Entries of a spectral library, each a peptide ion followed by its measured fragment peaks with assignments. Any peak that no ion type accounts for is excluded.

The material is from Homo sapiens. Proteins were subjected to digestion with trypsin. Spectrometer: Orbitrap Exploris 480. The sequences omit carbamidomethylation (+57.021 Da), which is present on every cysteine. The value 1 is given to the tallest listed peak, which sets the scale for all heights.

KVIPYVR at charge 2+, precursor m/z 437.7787
101.107 = 0.019 [a1]
112.087 = 0.031 [imm(R-NH3)]
136.075 = 0.111 [imm(Y)]
157.107 = 0.015 [y1-H2O]
158.092 = 0.084 [y1-NH3]
175.119 = 1.000 [y1]
211.144 = 0.026 [b2-NH3]
228.168 = 0.014 [b2]
235.143 = 0.350 [int. YV-CO]
257.160 = 0.133 [y2-NH3]
263.139 = 0.201 [int. YV]
274.187 = 0.030 [y2]
323.244 = 0.012 [b3-H2O]
341.255 = 0.015 [b3]
419.241 = 0.026 [y3-H2O]
420.223 = 0.200 [y3-NH3]
517.279 = 0.022 [y4-NH3]
534.302 = 0.190 [y4]
647.386 = 0.124 [y5]
746.454 = 0.082 [y6]
Reliability: 99%

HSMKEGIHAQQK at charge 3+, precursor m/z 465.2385
101.071 = 0.071 [imm(Q)]
102.055 = 0.024 [imm(E)]
110.072 = 1.000 [imm(H)]
129.102 = 0.475 [y1-H2O]
130.087 = 0.115 [y1-NH3]
147.113 = 0.113 [y1]
197.104 = 0.029 [a2]
200.104 = 0.029 [int. AQ]
209.104 = 0.056 [int. HA]
225.099 = 0.161 [b2]
257.161 = 0.031 [y2-H2O]
258.145 = 0.061 [y2-NH3]
275.172 = 0.033 [y2]
306.167 = 0.124 [y5^2]
337.164 = 0.036 [int. HAQ]
385.220 = 0.027 [y3-H2O]
386.204 = 0.032 [y3-NH3]
391.219 = 0.026 [y7^2]
451.719 = 0.040 [b8-H2O^2]
457.242 = 0.025 [y4-NH3]
459.236 = 0.070 [p-H2O^3]
460.725 = 0.054 [b8^2]
474.269 = 0.111 [y4]
487.237 = 0.030 [b9-H2O^2]
496.243 = 0.061 [b9^2]
519.790 = 0.030 [y9^2]
551.267 = 0.037 [b10-H2O^2]
560.273 = 0.073 [b10^2]
585.313 = 0.022 [y10^2]
595.271 = 0.023 [b5-H2O]
611.327 = 0.111 [y5]
615.791 = 0.024 [b11-NH3^2]
628.827 = 0.046 [y11^2]
670.298 = 0.023 [b6]
755.387 = 0.029 [a7]
765.379 = 0.036 [b7-H2O]
781.431 = 0.052 [y7]
783.385 = 0.066 [b7]
892.466 = 0.029 [y8-H2O]
893.457 = 0.026 [y8-NH3]
910.476 = 0.057 [y8]
1038.575 = 0.022 [y9]
Reliability: 99%

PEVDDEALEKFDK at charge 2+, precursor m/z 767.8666
102.055 = 0.063 [imm(E)]
120.081 = 0.142 [imm(F)]
129.102 = 0.412 [y1-H2O]
130.086 = 0.135 [y1-NH3]
147.113 = 0.259 [y1]
199.108 = 0.626 [a2]
227.102 = 1.000 [b2]
262.139 = 0.130 [y2]
326.172 = 0.167 [b3]
409.208 = 0.126 [y3]
431.139 = 0.053 [int. DDEA]
441.197 = 0.111 [b4]
537.303 = 0.128 [y4]
556.222 = 0.078 [b5]
666.346 = 0.062 [y5]
850.466 = 0.061 [y7]
Reliability: 99%

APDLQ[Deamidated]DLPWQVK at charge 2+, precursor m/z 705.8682
101.071 = 0.311 [imm(Q)]
129.102 = 0.982 [y1-H2O]
130.086 = 0.267 [y1-NH3]
141.102 = 0.695 [a2]
147.113 = 0.584 [y1]
159.092 = 0.284 [imm(W)]
169.097 = 0.367 [b2]
185.092 = 0.150 [int. PD-CO]
201.123 = 0.453 [int. DL-CO]
213.087 = 0.943 [int. PD]
215.140 = 0.150 [int. LQ[Deamidated]-CO]
229.119 = 0.214 [int. DL]
243.135 = 0.129 [int. LQ[Deamidated]]
246.181 = 0.300 [y2]
284.123 = 0.774 [b3]
326.172 = 0.357 [int. PDL]
356.229 = 0.123 [y3-H2O]
357.215 = 0.111 [y3-NH3]
358.163 = 0.151 [int. DLQ[Deamidated]]
369.215 = 0.273 [a4]
374.241 = 0.134 [y3]
397.209 = 0.155 [b4]
412.198 = 0.490 [int. PWQ]
455.216 = 0.209 [int. PDLQ[Deamidated]]
511.269 = 0.176 [int. PWQV]
560.318 = 0.124 [y4]
641.287 = 0.179 [b6]
657.374 = 1.000 [y5]
670.353 = 0.446 [y11^2]
726.363 = 0.128 [a7]
736.360 = 0.106 [b7-H2O]
754.365 = 0.245 [b7]
770.457 = 0.366 [y6]
885.489 = 0.393 [y7]
996.511 = 0.116 [y8-H2O]
997.515 = 0.224 [y8-NH3]
1014.527 = 0.499 [y8]
1127.609 = 0.341 [y9]
1242.638 = 0.546 [y10]
Reliability: 99%